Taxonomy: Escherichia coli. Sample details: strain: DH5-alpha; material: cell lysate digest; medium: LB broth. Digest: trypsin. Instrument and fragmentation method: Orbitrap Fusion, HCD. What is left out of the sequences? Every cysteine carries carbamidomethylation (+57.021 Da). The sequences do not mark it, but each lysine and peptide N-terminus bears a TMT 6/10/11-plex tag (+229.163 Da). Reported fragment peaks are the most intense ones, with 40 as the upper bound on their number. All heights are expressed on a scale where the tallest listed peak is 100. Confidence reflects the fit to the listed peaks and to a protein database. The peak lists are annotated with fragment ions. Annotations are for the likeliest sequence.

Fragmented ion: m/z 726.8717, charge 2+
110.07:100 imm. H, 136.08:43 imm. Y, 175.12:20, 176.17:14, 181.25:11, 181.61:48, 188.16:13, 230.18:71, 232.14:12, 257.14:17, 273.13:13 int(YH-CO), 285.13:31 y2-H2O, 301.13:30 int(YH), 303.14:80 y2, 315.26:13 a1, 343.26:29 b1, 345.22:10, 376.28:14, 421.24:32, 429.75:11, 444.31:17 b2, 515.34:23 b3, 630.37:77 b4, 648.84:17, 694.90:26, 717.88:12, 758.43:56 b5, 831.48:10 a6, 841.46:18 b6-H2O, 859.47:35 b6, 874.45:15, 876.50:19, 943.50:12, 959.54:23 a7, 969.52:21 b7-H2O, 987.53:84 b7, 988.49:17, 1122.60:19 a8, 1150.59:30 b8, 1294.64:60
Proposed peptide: LTADQTQYHF - high
Mods: only the fixed ones
Elemental formula: C63[13C]4H98N15[15N]O20
Precursor mass error: +2.8 ppm
Matched intensity: 63%
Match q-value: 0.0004
Protein: Phosphoenolpyruvate carboxykinase (ATP) (pckA, Q8X733)
Organism: Escherichia coli
Residues whose order the peaks leave open: H9-F10